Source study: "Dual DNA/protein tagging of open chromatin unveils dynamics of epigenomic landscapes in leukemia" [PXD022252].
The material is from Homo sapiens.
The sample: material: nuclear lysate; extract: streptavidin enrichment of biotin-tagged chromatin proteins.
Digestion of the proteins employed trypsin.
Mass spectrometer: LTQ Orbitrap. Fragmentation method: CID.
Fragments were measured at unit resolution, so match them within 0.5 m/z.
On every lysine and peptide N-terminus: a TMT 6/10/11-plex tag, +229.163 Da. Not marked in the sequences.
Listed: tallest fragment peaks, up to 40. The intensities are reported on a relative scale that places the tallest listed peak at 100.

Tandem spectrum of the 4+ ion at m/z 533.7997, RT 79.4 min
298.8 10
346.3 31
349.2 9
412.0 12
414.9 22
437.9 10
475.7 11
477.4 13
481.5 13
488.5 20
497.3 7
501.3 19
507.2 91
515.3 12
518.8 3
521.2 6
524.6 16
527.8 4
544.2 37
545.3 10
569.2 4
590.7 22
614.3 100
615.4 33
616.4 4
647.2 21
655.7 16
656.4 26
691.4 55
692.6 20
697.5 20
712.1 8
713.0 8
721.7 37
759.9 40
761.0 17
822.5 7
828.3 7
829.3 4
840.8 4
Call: ALTVPELTQQMFD(-18.01)AK
Confidence: 0.85
Molecular formula: C91[13C]8H160N20[15N]2O27S; Theoretical neutral mass: 2131.1753 Da; Mass error: -2.6 ppm; Matched intensity: 57%; Bonds covered: 8 of 14; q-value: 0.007; Observed mass: 2131.170 Da
Peak labels: y4^2 = 346.3; y6^2 = 475.7; b7^2 = 477.4; b3-18 = 497.3; b3 = 515.3; b8-18^2 = 518.8; b8^2 = 527.8; y3 = 544.2; y3+i = 545.3; y8^2 = 590.7; b4 = 614.3; b4+i = 615.4; y9^2 or b10-18^2 = 647.2; b10^2 = 656.4; y4 = 691.4; b11^2 = 721.7; y11^2 = 759.9